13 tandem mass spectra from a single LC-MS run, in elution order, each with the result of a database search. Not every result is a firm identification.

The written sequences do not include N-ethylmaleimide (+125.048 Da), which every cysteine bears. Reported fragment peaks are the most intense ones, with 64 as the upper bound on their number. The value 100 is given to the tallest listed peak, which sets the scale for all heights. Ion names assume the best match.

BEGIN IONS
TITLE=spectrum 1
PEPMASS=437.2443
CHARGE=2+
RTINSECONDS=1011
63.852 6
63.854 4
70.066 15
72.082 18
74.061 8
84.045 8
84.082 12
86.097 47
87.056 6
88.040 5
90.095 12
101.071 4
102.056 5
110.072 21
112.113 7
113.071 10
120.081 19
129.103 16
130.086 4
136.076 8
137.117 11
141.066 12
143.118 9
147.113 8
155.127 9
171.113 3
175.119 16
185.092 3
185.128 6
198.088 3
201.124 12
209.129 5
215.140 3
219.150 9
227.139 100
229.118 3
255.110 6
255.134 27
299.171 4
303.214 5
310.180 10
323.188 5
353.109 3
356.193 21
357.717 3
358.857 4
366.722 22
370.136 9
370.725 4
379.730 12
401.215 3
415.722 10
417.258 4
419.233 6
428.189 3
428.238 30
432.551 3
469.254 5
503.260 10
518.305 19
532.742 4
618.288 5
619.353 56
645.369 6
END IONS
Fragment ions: no ion series assigned
Possible peptides: no peptide assigned

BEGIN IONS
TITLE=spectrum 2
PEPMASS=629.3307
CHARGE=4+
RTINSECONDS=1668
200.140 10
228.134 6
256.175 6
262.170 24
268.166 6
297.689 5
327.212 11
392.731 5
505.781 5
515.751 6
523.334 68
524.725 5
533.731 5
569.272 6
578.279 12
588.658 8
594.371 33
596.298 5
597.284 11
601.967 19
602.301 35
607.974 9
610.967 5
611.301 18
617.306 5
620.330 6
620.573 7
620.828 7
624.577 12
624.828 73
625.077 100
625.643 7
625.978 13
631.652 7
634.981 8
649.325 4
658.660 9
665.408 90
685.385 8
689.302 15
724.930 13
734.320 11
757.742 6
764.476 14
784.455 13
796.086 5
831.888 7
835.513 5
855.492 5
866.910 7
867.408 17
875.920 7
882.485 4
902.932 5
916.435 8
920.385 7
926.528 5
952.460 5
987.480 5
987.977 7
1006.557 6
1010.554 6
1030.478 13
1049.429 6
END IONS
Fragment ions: no ion series assigned
Possible peptides: none found

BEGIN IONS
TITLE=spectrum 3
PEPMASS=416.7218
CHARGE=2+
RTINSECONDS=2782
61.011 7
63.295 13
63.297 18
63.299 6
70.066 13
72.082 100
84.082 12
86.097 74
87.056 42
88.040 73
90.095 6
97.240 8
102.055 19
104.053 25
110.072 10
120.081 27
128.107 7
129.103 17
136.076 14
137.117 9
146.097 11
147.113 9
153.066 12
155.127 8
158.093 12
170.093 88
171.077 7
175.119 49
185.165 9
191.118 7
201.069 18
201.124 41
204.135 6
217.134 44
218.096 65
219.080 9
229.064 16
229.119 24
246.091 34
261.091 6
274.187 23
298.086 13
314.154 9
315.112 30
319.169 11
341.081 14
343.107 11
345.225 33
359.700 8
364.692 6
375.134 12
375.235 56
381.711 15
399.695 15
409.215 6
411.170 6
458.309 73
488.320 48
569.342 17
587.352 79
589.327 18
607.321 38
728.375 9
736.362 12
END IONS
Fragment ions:
72.082 immonium V
86.097 immonium L/I
87.056 a1
102.055 immonium E
104.053 immonium M
158.093 y1-NH3
175.119 y1
218.096 a2
229.064 b2-NH3
246.091 b2
261.091 int. ME
274.187 y2
345.225 y3
359.700 y6++
375.134 b3
458.309 y4
569.342 y5-H2O
587.352 y5
Possible peptides:
1. NMELAVR, probability 95%
Mods: none
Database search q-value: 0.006
Protein's organism: Drosophila melanogaster

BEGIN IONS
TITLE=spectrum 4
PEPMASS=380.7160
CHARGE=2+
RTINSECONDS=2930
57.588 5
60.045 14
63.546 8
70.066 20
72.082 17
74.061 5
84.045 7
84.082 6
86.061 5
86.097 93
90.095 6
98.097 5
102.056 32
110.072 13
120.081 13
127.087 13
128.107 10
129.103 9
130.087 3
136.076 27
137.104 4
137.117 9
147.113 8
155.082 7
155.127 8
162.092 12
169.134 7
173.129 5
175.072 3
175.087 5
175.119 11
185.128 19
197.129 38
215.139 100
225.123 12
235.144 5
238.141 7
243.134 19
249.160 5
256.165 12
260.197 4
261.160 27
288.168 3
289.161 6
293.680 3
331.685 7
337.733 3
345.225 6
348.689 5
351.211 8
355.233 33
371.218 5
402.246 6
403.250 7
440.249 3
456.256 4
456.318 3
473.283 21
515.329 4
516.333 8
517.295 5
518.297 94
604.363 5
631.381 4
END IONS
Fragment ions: no ion series assigned
Possible peptides: no peptide assigned

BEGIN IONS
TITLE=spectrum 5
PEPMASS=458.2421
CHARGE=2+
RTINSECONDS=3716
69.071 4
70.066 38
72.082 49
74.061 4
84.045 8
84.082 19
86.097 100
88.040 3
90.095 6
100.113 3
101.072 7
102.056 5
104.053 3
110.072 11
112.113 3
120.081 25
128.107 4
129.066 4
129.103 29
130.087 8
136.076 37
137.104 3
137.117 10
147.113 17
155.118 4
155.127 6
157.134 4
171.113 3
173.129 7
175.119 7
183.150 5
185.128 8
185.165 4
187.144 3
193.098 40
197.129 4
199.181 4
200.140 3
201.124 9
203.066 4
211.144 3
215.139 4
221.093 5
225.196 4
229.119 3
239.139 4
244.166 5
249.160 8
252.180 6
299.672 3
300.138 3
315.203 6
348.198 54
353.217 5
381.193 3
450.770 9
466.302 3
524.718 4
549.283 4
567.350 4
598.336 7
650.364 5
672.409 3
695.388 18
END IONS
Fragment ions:
70.066 immonium P
84.082 immonium K-NH3
129.103 y1-H2O
130.087 y1-NH3
136.076 immonium Y
147.113 y1
193.098 a2
200.140 y2-H2O
201.124 y2-NH3
221.093 b2
299.672 y5++
300.138 b3-H2O
315.203 y3
348.198 y6++
381.193 int. PPW
549.283 int. PPWPA
598.336 y5
695.388 y6
Possible peptides:
1. GYPPWPAK, probability 55%

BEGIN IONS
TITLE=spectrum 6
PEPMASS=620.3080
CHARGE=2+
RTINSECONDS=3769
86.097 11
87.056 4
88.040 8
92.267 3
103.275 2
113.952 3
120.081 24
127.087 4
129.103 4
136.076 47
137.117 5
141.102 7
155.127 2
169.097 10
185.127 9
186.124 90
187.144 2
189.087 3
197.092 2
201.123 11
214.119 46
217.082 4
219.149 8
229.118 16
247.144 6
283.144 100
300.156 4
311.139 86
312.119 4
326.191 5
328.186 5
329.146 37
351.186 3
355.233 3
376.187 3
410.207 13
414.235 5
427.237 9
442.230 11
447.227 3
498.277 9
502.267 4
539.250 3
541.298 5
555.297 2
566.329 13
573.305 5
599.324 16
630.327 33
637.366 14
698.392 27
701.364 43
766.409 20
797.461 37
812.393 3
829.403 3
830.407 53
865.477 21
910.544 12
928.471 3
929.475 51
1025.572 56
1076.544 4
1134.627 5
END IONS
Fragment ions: no ion series assigned
Possible peptides: not identified

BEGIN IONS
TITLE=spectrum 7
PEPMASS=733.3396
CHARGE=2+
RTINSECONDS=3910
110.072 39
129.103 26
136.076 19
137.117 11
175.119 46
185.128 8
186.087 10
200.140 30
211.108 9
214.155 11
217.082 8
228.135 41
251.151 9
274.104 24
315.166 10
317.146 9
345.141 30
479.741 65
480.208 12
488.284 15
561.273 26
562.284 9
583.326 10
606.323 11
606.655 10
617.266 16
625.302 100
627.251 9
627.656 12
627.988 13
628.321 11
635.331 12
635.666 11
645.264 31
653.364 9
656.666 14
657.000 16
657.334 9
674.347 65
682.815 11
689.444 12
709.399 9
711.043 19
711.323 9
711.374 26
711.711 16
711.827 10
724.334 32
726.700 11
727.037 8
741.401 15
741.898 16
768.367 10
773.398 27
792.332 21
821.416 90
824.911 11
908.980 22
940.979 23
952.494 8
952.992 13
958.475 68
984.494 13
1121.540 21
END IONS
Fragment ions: no ion series assigned
Possible peptides: no reliable match

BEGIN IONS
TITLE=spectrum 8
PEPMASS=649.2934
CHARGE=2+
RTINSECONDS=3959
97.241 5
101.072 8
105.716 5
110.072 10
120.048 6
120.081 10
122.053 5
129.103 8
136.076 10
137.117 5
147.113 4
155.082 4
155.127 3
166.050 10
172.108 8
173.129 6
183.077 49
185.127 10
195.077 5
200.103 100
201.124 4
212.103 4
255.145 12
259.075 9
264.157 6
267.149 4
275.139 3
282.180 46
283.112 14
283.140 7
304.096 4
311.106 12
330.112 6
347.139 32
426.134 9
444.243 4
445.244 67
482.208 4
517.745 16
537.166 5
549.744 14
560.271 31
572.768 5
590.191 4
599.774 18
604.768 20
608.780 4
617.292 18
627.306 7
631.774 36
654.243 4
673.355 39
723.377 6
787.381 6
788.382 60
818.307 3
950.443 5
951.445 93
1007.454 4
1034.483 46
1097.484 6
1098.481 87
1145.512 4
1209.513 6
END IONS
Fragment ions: no ion series assigned
Possible peptides: no peptide assigned

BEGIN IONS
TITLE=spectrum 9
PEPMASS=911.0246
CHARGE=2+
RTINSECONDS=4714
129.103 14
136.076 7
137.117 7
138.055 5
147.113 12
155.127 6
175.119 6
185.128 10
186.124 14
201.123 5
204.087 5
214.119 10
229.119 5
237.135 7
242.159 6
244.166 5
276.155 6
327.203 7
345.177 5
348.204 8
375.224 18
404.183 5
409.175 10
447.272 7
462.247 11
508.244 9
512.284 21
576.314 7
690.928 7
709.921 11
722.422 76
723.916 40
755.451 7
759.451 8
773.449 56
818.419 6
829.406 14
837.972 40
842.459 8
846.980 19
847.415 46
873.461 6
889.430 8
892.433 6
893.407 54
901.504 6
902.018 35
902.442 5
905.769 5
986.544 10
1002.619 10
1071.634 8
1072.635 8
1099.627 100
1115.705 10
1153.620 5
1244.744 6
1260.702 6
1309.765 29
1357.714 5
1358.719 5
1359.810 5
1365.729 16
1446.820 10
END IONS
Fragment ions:
129.103 y1-H2O
136.076 immonium Y
147.113 y1
185.128 int. AL
201.123 int. VE-CO
229.119 int. VE
237.135 int. HV
276.155 y2
348.204 int. PLH
375.224 y3
447.272 int. PLHV
462.247 b4
512.284 y4
576.314 int. PLHVE
722.422 y6
723.916 b14++
773.449 b15++
837.972 b16++
873.461 b9
902.018 parent-H2O++
986.544 b10
1071.634 a11
1072.635 a11 13C
1099.627 b11
1244.744 y12-H2O
1309.765 b13
1359.810 y13
1446.820 b14
Possible peptides:
1. YAARPATAALIPLHVEK, probability 99%
Mods: none
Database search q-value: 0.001
Protein's organism: Drosophila melanogaster

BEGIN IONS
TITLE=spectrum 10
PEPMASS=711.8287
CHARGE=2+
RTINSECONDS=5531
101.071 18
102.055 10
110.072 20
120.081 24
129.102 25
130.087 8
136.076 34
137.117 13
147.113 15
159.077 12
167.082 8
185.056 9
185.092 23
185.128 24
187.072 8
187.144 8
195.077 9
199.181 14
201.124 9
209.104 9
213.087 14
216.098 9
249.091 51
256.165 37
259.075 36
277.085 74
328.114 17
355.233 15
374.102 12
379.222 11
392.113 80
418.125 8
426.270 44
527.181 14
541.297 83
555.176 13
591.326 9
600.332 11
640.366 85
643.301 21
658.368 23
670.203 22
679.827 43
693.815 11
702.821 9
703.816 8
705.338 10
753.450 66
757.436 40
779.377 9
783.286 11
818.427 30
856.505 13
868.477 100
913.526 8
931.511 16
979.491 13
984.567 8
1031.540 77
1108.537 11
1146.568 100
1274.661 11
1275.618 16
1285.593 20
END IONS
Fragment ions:
101.071 immonium Q
102.055 immonium E
129.102 y1-H2O
130.087 y1-NH3
136.076 immonium Y
147.113 y1
159.077 a2
187.072 b2
702.821 parent-H2O++
779.377 y6
979.491 y8
1108.537 y9
Possible peptides:
1. DAQESLAYGCIK, probability 60%

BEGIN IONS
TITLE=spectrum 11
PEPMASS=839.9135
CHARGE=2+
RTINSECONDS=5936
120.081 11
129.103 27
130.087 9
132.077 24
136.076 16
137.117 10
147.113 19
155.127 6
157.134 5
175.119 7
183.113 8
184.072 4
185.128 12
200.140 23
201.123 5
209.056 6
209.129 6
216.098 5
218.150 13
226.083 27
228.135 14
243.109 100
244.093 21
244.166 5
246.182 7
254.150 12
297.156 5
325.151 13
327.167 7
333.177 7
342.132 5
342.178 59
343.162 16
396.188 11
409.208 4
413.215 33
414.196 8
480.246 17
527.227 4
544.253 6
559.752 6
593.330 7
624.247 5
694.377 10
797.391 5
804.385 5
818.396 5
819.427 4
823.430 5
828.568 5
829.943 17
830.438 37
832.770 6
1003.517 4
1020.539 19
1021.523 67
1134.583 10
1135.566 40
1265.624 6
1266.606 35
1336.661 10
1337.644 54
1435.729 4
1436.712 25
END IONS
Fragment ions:
120.081 immonium F
129.103 y1-H2O
130.087 y1-NH3
147.113 y1
200.140 y2-H2O
201.123 y2-NH3
218.150 y2
226.083 b2-NH3
228.135 int. QV
243.109 b2
325.151 b3-NH3
327.167 int. PTQ
333.177 y3
342.178 b3
396.188 b4-NH3
413.215 b4
480.246 y4
527.227 b5-NH3
544.253 b5
593.330 y5
694.377 y6
1003.517 y9-NH3
1020.539 y9
1134.583 y10
1265.624 y11
1336.661 y12
1435.729 y13
Possible peptides:
1. NQVAMNPTQTIFDAK at M+1, probability 90%
Mods: none

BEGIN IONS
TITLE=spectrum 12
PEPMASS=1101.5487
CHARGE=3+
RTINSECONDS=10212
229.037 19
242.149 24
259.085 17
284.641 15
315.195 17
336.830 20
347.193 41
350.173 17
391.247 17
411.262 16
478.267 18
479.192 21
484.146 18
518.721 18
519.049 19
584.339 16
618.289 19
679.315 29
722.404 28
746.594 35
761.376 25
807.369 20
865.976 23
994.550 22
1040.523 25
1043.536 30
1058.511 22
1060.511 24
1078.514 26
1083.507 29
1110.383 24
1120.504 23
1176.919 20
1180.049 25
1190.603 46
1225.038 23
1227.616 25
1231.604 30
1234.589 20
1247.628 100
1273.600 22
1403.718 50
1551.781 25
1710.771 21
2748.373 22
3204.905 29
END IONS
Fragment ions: no ion series assigned
Possible peptides: not identified

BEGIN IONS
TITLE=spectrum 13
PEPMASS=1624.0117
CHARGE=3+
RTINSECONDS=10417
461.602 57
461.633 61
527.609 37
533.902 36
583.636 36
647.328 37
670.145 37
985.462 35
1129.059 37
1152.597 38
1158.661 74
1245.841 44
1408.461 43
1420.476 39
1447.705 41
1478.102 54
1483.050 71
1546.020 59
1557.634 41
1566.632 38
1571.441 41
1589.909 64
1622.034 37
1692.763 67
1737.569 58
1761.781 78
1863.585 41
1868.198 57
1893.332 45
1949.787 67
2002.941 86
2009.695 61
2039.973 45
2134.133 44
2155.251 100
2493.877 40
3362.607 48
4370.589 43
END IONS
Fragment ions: no ion series assigned
Possible peptides: none found

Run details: The sample was obtained from Drosophila melanogaster. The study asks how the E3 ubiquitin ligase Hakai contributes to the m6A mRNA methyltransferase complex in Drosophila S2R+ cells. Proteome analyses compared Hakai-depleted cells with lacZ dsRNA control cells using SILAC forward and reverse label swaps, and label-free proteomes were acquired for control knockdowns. The sample: strain: S2R+; material: cells; silac mix: Hakai knockdown (heavy) vs lacZ control knockdown (light), forward. enzyme=trypsin. MS2 spectra: HCD, acquired on Q Exactive Plus.